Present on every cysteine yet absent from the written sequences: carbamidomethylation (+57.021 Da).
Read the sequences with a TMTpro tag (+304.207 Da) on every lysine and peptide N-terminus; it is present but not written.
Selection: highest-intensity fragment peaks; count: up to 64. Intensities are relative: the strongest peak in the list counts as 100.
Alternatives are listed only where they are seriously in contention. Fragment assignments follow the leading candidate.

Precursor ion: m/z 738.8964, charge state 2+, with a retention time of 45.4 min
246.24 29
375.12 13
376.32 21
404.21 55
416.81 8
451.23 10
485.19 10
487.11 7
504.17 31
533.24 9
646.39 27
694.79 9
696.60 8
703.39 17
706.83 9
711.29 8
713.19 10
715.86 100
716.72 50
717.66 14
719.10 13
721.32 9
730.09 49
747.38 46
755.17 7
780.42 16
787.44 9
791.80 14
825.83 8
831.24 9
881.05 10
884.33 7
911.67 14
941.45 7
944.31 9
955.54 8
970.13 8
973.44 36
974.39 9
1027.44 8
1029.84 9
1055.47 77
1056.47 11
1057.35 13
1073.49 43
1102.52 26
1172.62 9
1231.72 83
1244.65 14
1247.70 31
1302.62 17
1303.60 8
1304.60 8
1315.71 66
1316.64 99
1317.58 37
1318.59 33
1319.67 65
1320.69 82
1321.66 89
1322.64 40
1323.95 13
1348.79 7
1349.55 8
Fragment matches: y2 = 246.24, y3 = 375.12, a1 = 376.32, b1 = 404.21, y4-17 = 487.11, y4 = 504.17, b2 = 533.24, b3 = 646.39, y6-17 = 713.19, parent-18^2+ = 730.09, b4 = 747.38, y7 = 831.24, y8 = 944.31, b6-18 = 955.54, b6 = 973.44, b6 isotope = 974.39, y9 = 1073.49, b7 = 1102.52, b8 = 1231.72, b9 = 1302.62, b9 isotope = 1303.60
Interpretation: VT[Formyl]LTPEEEAR - 90%
Modifications: formylation on T2
Elemental formula: C57[13C]7H106N14[15N]2O23
Theoretical neutral mass: 1475.7792 Da
Precursor error: -0.7 ppm
Intensity explained: 33%
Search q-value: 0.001
From protein: L-lactate dehydrogenase A chain (Ldha, P06151)
Order taken from the database: P5-E6

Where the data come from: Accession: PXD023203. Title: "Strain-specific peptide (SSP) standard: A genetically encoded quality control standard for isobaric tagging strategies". Source species: Mus musculus. Conditions of this sample: material: liver; mixed channels: liver from 8 mouse strains (129S1/SvImJ, A/J, C57BL/6J, CAST/EiJ, NOD/ShiLtJ, NZO/HlLtJ, PWK/PhJ, WSB/EiJ). The enzyme used for digestion was trypsin. Instrument: Orbitrap Eclipse; fragmentation: CID. Fragment masses are of low resolution, good to about 0.5 m/z.